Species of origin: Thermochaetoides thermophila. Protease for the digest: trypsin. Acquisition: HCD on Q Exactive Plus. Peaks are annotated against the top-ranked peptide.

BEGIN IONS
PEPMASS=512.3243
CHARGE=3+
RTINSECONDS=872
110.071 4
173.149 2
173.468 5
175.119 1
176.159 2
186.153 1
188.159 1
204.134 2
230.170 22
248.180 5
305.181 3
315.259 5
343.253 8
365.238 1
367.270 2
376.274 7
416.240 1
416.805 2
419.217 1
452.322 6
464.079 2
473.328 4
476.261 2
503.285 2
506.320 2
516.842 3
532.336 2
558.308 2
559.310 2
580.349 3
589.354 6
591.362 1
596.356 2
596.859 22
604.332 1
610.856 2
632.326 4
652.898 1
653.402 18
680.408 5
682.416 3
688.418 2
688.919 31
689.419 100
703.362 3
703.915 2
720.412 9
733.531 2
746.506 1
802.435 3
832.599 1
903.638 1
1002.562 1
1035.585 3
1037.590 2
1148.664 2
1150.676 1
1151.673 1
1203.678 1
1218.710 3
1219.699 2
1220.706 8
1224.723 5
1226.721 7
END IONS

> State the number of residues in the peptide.
Number of residues: 7.

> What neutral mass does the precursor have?
A neutral mass of 1533.951 Da follows from (m/z − 1.00728) × 3.

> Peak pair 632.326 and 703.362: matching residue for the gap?
The spacing comes out at 71.036. That corresponds to alanine (A), residue mass 71.037.

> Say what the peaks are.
{"y1": 376.27, "y2": 733.53, "y2^2+": 367.27, "y3": 832.60, "y3^2+": 416.81, "y4": 903.64, "y4^2+": 452.32, "y5^2+": 516.84, "y6^2+": 596.86, "b1": 343.25, "b2": 503.29, "b3": 632.33, "b4": 703.36, "b5": 802.44, "b6^2+": 580.35, "a1": 315.26, "a3": 604.33, "precursor-H2O^3+": 506.32, "tag ion": 230.17}

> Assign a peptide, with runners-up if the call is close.
- [TMT6plex]-IC[Carbamidomethyl]EAVK[TMT6plex]K[TMT6plex] (confidence 99%)

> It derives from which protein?
2-isopropylmalate synthase (CTHT_0012270, G0S142, Chaetomium thermophilum), residues 196 to 202.

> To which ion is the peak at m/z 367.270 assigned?
The signal at m/z 367.270 is annotated y2^2+: the last 2 residues (KK), charge 2+.

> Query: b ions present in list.
b1, b2, b3, b4, b5 and b6.

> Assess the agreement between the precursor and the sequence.
The m/z calculates to 512.3246, so the error is -0.7 ppm.